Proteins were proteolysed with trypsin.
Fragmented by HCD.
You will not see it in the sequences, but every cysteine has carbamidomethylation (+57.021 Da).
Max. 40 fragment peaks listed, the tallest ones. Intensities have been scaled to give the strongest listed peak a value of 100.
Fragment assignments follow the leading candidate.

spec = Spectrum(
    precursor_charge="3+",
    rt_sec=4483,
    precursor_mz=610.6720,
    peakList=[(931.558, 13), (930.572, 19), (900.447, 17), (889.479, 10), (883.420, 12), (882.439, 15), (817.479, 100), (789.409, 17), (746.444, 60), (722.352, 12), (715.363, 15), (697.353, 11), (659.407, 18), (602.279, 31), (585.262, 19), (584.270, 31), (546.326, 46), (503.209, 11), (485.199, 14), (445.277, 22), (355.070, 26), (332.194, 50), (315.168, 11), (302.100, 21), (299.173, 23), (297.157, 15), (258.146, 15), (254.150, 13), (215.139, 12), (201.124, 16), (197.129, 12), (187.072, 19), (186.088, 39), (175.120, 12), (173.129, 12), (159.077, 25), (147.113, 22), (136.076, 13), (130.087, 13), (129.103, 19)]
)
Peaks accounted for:
147.113: y1 +K
332.194: y3 +GQ
445.277: y4 +L
546.326: y5 +T
659.407: y6 +L
746.444: y7 +S
817.479: y8 +A
930.572: y9 +I
159.077: b2 +TG
503.209: b5 +ENT
602.279: b6 +V
715.363: b7 +I
900.447: b9 +GQ
129.103: y1-H2O
130.087: y1-NH3
258.146: y2-NH3
315.168: y3-NH3
485.199: b5-H2O
584.270: b6-H2O
697.353: b7-H2O
882.439: b9-H2O
883.420: b9-NH3
173.129: int TV-CO
186.088: int GQ
187.072: int GE
197.129: int LT-H2O
201.124: int TV
215.139: int LT
299.173: int IGQ
Putative IDs:
  TGENTVIGQIASLTLGQK (prob. 0.99)
Molecular formula: C78H136N22O28
Monoisotopic mass: 1828.9894 Da
Backbone bonds with an ion: 12 of 17
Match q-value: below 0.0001
Precursor neutral mass: 1828.994 Da
Residues whose order the peaks leave open: T1-G2, E3-T5, G8-Q9, G16-Q17